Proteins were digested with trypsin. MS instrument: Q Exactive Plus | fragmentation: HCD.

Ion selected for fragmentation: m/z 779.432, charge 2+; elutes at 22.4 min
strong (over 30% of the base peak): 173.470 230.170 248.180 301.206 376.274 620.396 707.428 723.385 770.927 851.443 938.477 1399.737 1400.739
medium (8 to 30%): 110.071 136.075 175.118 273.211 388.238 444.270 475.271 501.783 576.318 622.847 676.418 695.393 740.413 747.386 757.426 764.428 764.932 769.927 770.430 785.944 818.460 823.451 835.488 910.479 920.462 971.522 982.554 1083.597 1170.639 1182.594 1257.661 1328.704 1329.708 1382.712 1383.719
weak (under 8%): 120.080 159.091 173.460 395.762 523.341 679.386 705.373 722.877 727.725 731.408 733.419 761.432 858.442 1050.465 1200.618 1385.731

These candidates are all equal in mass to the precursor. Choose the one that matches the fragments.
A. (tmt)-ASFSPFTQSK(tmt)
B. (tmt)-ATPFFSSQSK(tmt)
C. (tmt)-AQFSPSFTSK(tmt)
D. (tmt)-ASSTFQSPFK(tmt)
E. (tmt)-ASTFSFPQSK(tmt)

D

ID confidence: very strong
Peaks accounted for:
376.274  y1
523.341  y2
620.396  y3
707.428  y4
835.488  y5
982.554  y6
1083.597  y7
1170.639  y8
1257.661  y9
301.206  b1
388.238  b2
475.271  b3
576.318  b4
723.385  b5
851.443  b6
938.477  b7
1182.594  b9
818.460  y5-17
705.373  b5-18
920.462  b7-18
273.211  a1
695.393  a5
823.451  a6
910.479  a7
770.430  prec-18^2+
770.927  prec-17^2+
120.080  immonium F
230.170  intact tag